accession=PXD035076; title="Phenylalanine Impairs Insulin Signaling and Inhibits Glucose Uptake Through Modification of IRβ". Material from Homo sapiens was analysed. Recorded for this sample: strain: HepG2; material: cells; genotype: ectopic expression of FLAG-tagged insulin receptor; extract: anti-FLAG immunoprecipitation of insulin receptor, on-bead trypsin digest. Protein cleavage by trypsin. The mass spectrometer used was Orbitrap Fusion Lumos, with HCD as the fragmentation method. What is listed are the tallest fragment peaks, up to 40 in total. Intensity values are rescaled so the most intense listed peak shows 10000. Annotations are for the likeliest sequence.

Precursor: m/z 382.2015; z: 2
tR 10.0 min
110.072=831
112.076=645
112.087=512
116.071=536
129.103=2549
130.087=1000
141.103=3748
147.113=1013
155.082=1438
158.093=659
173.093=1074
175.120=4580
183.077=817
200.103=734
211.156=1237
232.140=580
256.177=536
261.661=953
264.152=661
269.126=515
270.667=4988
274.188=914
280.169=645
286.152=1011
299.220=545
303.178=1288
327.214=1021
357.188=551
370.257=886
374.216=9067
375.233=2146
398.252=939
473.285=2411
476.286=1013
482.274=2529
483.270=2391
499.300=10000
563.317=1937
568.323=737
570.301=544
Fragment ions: 175.120 -> y1; 274.188 -> y2; 375.233 -> y3; 476.286 -> y4; 563.317 -> y5; 158.093 -> y1-NH3; 256.177 -> y2-H2O; 183.077 -> b2-H2O; 173.093 -> a2; 112.087 -> imm. R-NH3
Ranked matches: {"EASTTVR": "99%"}
PTMs: none | Theoretical neutral mass: 762.3872 Da | Error: +1.7 ppm | Explained intensity: 20% | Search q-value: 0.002 | Residues whose order the peaks leave open: E1-A2